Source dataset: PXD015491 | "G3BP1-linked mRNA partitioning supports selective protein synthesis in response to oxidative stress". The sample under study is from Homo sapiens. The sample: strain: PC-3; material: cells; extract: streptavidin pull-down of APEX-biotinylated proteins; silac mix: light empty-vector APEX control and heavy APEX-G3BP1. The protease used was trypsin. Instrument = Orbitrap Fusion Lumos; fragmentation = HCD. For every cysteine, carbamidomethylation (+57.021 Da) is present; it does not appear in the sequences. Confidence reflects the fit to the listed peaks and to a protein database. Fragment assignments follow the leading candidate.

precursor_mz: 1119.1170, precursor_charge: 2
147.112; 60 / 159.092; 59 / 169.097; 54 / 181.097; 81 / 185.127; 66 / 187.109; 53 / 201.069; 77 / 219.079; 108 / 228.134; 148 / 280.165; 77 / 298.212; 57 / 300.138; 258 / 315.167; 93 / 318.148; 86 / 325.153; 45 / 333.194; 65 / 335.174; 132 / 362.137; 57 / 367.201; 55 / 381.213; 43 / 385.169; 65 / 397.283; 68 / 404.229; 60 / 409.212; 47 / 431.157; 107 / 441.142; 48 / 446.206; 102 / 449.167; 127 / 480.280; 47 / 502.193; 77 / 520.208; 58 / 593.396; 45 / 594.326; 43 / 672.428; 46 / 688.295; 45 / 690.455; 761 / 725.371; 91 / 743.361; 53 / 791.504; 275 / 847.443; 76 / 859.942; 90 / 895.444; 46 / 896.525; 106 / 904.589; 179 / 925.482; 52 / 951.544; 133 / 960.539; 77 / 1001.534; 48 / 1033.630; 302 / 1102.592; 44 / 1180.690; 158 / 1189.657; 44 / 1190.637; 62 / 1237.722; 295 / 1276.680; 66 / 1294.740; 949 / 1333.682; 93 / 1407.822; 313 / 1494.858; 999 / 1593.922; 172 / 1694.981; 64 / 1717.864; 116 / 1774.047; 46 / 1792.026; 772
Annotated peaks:
185.13  y_1 +R(+10.01)
298.21  y_2 +L
397.28  y_3 +V
593.40  y_5 +PV
690.46  y_6 +P
791.50  y_7 +T
904.59  y_8 +I
1033.63  y_9 +E
1180.69  y_10 +F
1237.72  y_11 +G
1294.74  y_12 +G
1407.82  y_13 +L
1494.86  y_14 +S
1593.92  y_15 +V
1694.98  y_16 +T
1792.03  y_17 +P
896.53  y_17^2
960.54  y_18^2 +Q
219.08  b_2 +MS
318.15  b_3 +V
446.21  b_4 +Q
951.54  y_18-H2O^2
201.07  b_2-H2O
300.14  b_3-H2O
725.37  b_7-H2O
925.48  b_9-H2O
169.10  internal-SV-H2O
187.11  internal-SV
228.13  internal-VQ
315.17  internal-SVQ
ID: MSVQPTVSLGGFEITPPVVLR(+10.01)
Match confidence: 99%
Cleavages seen: 18 of 20 | Taxon: Homo sapiens | Measured neutral mass: 2236.219 Da